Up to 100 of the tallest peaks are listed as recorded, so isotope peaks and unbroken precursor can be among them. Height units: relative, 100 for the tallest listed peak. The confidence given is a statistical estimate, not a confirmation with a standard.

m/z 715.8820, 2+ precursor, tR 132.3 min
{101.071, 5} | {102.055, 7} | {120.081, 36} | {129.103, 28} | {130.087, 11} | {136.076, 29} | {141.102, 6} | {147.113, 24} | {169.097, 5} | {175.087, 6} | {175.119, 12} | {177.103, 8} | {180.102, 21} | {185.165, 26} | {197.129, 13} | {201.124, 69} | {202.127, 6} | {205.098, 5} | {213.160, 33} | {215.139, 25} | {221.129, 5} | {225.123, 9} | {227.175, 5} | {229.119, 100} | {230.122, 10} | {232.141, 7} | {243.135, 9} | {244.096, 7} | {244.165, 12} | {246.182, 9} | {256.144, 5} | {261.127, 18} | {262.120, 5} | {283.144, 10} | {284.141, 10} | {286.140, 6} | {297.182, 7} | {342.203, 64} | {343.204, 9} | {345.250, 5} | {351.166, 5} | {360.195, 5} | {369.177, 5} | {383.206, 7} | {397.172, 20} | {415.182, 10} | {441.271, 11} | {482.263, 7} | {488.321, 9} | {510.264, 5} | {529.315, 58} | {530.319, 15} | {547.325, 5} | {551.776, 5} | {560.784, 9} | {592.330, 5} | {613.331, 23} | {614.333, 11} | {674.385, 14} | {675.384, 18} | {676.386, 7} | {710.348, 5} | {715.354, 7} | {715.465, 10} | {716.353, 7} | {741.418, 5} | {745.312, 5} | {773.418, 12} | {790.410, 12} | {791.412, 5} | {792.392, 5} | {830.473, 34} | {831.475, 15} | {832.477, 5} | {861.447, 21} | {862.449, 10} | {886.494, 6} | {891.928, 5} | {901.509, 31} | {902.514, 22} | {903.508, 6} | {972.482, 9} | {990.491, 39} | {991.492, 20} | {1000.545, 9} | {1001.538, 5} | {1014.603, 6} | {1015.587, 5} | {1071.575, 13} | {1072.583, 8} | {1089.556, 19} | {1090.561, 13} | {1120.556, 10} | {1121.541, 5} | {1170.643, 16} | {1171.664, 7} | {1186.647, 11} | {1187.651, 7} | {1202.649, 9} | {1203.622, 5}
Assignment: DILVEADGAW(ox)VVK
Match probability: 0.90
Alternative assignments: -
Theoretical neutral mass: 1429.7453 Da | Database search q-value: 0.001 | From protein: Serine/threonine-protein kinase 38-like (STK38L, Q9Y2H1) | Organism: Homo sapiens | Measured neutral mass: 1429.749 Da
Annotation:
- imm E, 102.06
- y1-18, 129.10
- y1-17, 130.09
- y1, 147.11
- a2, 201.12
- a2+i, 202.13
- b2, 229.12
- b2+i, 230.12
- y2, 246.18
- b3, 342.20
- b3+i, 343.20
- y3, 345.25
- VEAD internal, 415.18
- b4, 441.27
- y4-18, 529.32
- y4-18+i, 530.32
- y4, 547.33
- y6, 675.38
- y6+i, 676.39
- y7, 790.41
- y7+i, 791.41
- y8, 861.45
- y8+i, 862.45
- y9-18, 972.48
- y9, 990.49
- y9+i, 991.49
- y10, 1089.56
- y10+i, 1090.56
- y11, 1202.65

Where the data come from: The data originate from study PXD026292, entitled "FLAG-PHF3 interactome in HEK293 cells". This sample is of Homo sapiens origin. Enzyme used for proteolysis: trypsin. Mass spectrometer: Q Exactive. Fragmentation method: HCD.